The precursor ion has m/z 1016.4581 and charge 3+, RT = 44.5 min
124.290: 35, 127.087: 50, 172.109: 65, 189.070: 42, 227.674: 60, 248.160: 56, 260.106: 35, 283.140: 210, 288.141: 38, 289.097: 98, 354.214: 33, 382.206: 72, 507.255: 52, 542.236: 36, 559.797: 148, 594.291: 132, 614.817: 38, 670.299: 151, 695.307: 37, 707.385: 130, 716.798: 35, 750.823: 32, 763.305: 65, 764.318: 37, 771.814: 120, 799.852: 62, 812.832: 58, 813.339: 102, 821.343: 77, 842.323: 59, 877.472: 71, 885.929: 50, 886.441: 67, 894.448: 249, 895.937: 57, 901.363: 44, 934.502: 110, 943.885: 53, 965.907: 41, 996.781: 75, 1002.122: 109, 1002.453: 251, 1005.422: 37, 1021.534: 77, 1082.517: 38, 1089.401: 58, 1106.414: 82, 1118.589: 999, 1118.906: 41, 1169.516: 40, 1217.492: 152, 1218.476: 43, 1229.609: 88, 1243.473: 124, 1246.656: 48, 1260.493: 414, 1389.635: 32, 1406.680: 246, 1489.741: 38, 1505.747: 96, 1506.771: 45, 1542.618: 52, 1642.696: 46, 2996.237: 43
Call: GMVC(+57.02)QEHSC(+57.02)K(+43.01)PGQVC(+57.02)QPSGGILSC(+57.02)VTK, 90%
Modifications: carbamidomethylation on C4, carbamidomethylation on C9, carbamylation on K10, carbamidomethylation on C15 and carbamidomethylation on C24
Formula: C122H203N39O42S5
Theoretical neutral mass: 3046.3551 Da
Intensity explained: 73%
Bonds covered: 16 of 26
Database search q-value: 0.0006
From protein: IgGFc-binding protein (FCGBP, Q9Y6R7)
Protein's organism: Homo sapiens
Order taken from the database: G1-M2, C4-H7, S8-C9, P11-Q13, G20-I21, C24-V25, T26-K27
Ions assigned:
124.290: 35 "unknown", 127.087: 50 "unknown", 172.109: 65 "unknown", 189.070: 42 "b2", 227.674: 60 "unknown", 248.160: 56 "y2", 260.106: 35 "int VC(+57.02)", 283.140: 210 "int PGQ", 288.141: 38 "b3", 289.097: 98 "int C(+57.02)Q", 354.214: 33 "unknown", 382.206: 72 "int PGQV", 507.255: 52 "y4", 542.236: 36 "int PGQVC(+57.02)", 559.797: 148 "y11 2+", 594.291: 132 "y5", 614.817: 38 "y12-H2O 2+", 670.299: 151 "int PGQVC(+57.02)Q", 695.307: 37 "unknown", 707.385: 130 "y6", 716.798: 35 "unknown", 750.823: 32 "unknown", 763.305: 65 "b13-NH3 2+", 764.318: 37 "unknown", 771.814: 120 "b13 2+", 799.852: 62 "unknown", 812.832: 58 "b14-NH3 2+", 813.339: 102 "b14-NH3 2+ M+1", 821.343: 77 "b14 2+", 842.323: 59 "b7", 877.472: 71 "y8", 885.929: 50 "y17-NH3 2+", 886.441: 67 "unknown", 894.448: 249 "y17 2+", 895.937: 57 "unknown", 901.363: 44 "b15 2+", 934.502: 110 "y9", 943.885: 53 "unknown", 965.907: 41 "unknown", 996.781: 75 "unknown", 1002.122: 109 "unknown", 1002.453: 251 "unknown", 1005.422: 37 "b17-NH3 2+", 1021.534: 77 "y10", 1082.517: 38 "unknown", 1089.401: 58 "b9", 1106.414: 82 "unknown", 1118.589: 999 "y11", 1118.906: 41 "unknown", 1169.516: 40 "unknown", 1217.492: 152 "unknown", 1218.476: 43 "unknown", 1229.609: 88 "y12-NH3", 1243.473: 124 "b10-NH3", 1246.656: 48 "y12", 1260.493: 414 "b10", 1389.635: 32 "y13-NH3", 1406.680: 246 "y13", 1489.741: 38 "unknown", 1505.747: 96 "y14", 1506.771: 45 "unknown", 1542.618: 52 "b13", 1642.696: 46 "unknown", 2996.237: 43 "unknown"

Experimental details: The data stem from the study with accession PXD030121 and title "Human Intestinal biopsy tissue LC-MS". The sample comes from Homo sapiens. Recorded for this sample: material: colon biopsy tissue; clinical group: severe ulcerative colitis; treatment: none (no infliximab history). Enzyme used for proteolysis: trypsin. Precursors were fragmented using HCD; instrument: Orbitrap Exploris 480.